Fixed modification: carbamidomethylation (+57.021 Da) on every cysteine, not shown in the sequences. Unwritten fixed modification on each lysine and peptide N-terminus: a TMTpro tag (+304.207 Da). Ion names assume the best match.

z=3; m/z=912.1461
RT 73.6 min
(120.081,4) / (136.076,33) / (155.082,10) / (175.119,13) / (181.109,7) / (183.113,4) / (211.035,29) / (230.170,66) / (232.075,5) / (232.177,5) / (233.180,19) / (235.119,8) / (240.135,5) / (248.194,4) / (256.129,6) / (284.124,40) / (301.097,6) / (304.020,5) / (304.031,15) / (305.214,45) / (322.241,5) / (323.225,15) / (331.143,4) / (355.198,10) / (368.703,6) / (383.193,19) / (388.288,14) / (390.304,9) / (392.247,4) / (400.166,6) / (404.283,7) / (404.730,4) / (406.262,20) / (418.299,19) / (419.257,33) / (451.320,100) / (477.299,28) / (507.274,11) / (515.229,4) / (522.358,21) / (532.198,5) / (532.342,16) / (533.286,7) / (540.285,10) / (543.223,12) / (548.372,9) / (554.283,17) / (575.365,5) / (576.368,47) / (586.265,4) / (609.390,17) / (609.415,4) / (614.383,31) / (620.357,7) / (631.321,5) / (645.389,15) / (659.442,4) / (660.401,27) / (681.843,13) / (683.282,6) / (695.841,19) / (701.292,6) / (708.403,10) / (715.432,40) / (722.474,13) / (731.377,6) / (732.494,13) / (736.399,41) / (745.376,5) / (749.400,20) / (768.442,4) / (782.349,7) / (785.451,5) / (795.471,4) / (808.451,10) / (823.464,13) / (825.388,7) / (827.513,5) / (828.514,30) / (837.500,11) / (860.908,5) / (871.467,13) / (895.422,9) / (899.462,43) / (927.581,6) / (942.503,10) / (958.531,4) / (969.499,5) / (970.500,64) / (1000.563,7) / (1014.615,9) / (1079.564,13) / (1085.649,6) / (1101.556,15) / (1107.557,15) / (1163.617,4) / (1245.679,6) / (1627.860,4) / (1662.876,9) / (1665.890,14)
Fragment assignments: 451.320 [y1], 614.383 [y2], 715.432 [y3], 828.514 [y4], 927.581 [y5], 1014.615 [y6], 1085.649 [y7], 1245.679 [y8], 1627.860 [y12], 406.262 [b1], 477.299 [b2], 576.368 [b3], 736.399 [b4], 899.462 [b5], 970.500 [b6], 1107.557 [b7], 554.283 [b7²⁺], 631.321 [b9²⁺], 695.841 [b10²⁺], 745.376 [b11²⁺], 825.388 [b12²⁺], 860.908 [b13²⁺], 895.422 [b14-H2O²⁺], 548.372 [a3], 708.403 [a4], 871.467 [a5], 942.503 [a6], 1079.564 [a7], 155.082 [int(PG)], 232.075 [int(CA)], 235.119 [int(HP)], 284.124 [int(PGE)], 331.143 [int(AVC)], 383.193 [int(PGEV)], 532.198 [int(CYAH)], 543.223 [int(PGEVC)], 136.076 [immonium Y], 305.214 [intact tag]
Peptide: TAVCYAHPGEVCASVLTYK (0.99)
Modifications: only the fixed ones; Molecular formula: C109[13C]14H194N26[15N]4O35S2; Calculated mass: 2733.4115 Da; Matched intensity: 54%; Bonds covered: 17 of 18; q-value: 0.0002; Protein: Urinary protein 4 (LOC100360095, D3ZIF6); Location: 40-58; Protein's organism: Rattus norvegicus; Residues the ladder does not order: P8-G9

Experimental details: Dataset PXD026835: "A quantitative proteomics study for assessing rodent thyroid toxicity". Sampled organism(s): Rattus norvegicus. The sample: strain: Wistar (RjHan:WI), male; material: liver; fraction: 1. Peptides were produced with trypsin as the protease. Mass spectrometer Q Exactive HF, fragmentation HCD.